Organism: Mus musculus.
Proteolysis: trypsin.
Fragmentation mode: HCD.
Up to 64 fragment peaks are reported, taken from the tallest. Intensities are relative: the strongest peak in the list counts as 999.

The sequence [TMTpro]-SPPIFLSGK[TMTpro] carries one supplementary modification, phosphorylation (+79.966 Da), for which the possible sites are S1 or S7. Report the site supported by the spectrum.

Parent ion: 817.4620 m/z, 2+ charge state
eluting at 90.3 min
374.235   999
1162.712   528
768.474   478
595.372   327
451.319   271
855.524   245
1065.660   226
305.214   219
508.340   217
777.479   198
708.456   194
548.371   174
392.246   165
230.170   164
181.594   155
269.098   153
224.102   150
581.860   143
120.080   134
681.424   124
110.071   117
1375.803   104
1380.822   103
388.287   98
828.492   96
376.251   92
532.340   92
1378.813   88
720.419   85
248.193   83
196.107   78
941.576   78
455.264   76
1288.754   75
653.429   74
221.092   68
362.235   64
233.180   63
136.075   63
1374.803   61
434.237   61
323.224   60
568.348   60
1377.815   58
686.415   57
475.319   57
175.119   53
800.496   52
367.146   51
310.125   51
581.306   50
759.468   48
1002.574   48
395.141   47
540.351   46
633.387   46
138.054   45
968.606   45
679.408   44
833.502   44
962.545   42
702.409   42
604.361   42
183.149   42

What is seen for y3 at 595.372, y5 at 855.524 and y8 at 1162.712 fits S1 and does not fit S7. The modification sits at S1, so the peptide is [TMTpro]-S[Phospho]PPIFLSGK[TMTpro].

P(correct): 99%
Fragment ions: {"120.080": "Imm-F", "305.214": "whole tag", "451.319": "y1", "455.264": "int PPIF", "508.340": "y2", "568.348": "int PPIFL", "581.860": "y8(2+)", "595.372": "y3", "681.424": "b4-98", "708.456": "y4", "768.474": "p-98(2+)", "828.492": "b5-98", "855.524": "y5", "941.576": "b6-98", "968.606": "y6", "1065.660": "y7", "1162.712": "y8"}